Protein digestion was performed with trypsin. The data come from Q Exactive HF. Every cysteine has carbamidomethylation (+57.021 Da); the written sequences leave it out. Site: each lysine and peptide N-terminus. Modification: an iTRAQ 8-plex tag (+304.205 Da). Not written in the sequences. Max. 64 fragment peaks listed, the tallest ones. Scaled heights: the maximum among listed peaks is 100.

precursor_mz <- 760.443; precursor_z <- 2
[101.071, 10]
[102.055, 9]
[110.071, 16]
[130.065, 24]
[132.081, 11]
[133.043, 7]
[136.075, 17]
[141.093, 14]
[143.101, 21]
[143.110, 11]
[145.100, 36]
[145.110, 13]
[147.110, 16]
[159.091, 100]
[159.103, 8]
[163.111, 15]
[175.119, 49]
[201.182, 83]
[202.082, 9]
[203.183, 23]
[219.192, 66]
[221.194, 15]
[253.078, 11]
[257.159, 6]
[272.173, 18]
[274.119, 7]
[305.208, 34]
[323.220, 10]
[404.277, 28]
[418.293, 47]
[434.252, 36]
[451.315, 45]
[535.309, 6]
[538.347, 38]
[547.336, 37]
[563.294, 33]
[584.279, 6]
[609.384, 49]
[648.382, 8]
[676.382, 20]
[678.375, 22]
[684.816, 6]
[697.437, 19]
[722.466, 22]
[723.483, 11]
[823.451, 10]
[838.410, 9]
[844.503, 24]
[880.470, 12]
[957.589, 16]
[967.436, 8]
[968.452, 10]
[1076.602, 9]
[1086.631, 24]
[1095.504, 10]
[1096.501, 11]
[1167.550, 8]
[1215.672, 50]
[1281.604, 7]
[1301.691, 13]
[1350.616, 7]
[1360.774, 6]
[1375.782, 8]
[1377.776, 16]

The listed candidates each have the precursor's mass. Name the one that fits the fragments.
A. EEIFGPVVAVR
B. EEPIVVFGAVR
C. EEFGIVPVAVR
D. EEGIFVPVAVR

EEIFGPVVAVR (A). Matched fragment ions of the b and y series: 11 for A, 6 for B, 7 for C and 7 for D.

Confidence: confident
Peak assignments: 175.119: y1, 434.252: b1, 563.294: b2, 1086.631: y10, 844.503: y8, 676.382: b3, 697.437: y7, 957.589: y9, 880.470: b5, 823.451: b4, 102.055: Imm-E, 1076.602: b7, 648.382: a3, 257.159: y2-NH3, 535.309: a2